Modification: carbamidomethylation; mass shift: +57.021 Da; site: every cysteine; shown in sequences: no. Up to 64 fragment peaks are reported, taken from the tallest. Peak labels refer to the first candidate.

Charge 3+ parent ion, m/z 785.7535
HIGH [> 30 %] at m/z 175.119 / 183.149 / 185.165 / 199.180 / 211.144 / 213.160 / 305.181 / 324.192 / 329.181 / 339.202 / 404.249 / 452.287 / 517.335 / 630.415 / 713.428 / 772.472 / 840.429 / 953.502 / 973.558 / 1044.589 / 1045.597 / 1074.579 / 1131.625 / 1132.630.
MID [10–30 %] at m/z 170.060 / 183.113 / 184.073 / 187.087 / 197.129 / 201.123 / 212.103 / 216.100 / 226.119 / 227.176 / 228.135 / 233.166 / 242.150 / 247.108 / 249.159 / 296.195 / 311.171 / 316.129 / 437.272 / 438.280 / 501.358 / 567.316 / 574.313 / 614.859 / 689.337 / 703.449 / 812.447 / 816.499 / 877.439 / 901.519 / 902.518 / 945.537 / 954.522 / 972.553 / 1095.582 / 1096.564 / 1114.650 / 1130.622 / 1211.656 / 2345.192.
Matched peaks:
- y3, 305.181
- y4, 404.249
- y5, 517.335
- y6, 630.415
- y7, 816.499
- y8, 945.537
- y9, 1074.579
- b2, 211.144
- b4, 452.287
- b7, 840.429
- b8, 953.502
- b10, 1095.582
- a2, 183.149
- internal PLQ, 339.202
- internal PLQID, 567.316
Possible identities:
* LPLQIDCLAAWEEWLLVGTK (prob. 0.98)
Share of listed intensity explained: 32%
Bond coverage: 12 of 19
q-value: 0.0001
Protein: Vam6/Vps39-like protein (VPS39, Q96JC1)
Protein positions: 14-33
Taxon: Homo sapiens
Precursor neutral mass: 2354.239 Da

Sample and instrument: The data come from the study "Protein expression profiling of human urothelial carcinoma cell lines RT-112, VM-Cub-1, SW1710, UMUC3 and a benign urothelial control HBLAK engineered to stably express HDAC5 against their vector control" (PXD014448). Taxonomy: Homo sapiens. The enzyme used for digestion was trypsin. Instrument: Q Exactive, HCD.